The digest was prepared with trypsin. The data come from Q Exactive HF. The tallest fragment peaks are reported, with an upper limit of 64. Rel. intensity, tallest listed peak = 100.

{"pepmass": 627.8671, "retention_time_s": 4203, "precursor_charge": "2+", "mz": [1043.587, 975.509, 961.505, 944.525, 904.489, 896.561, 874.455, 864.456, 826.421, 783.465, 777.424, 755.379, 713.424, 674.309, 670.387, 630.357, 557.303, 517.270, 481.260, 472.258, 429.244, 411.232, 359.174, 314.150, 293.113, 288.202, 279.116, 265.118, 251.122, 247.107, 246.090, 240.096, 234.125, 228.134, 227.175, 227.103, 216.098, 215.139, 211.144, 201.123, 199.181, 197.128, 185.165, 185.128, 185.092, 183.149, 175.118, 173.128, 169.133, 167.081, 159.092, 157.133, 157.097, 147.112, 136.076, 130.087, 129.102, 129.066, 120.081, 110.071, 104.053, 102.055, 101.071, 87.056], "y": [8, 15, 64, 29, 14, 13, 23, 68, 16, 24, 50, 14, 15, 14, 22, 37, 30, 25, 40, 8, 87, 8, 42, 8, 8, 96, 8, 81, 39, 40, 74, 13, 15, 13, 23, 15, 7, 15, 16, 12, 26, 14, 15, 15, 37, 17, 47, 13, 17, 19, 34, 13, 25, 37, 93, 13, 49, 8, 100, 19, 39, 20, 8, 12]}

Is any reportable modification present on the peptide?
No, none.

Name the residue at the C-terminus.
K, lysine.

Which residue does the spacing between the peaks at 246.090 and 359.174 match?
It works out to 113.084, which fits leucine or isoleucine (L/I) (residue mass 113.084).

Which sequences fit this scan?
MNLILLGAPGAGK
Conf.: 0.99

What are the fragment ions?
147.112 y1; 429.244 y5; 557.303 y7; 670.387 y8; 783.465 y9; 896.561 y10; 246.090 b2; 359.174 b3; 472.258 b4; 129.102 y1-H2O; 130.087 y1-NH3; 87.056 imm. N; 104.053 imm. M

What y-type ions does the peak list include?
y1, y5, y7, y8, y9 and y10.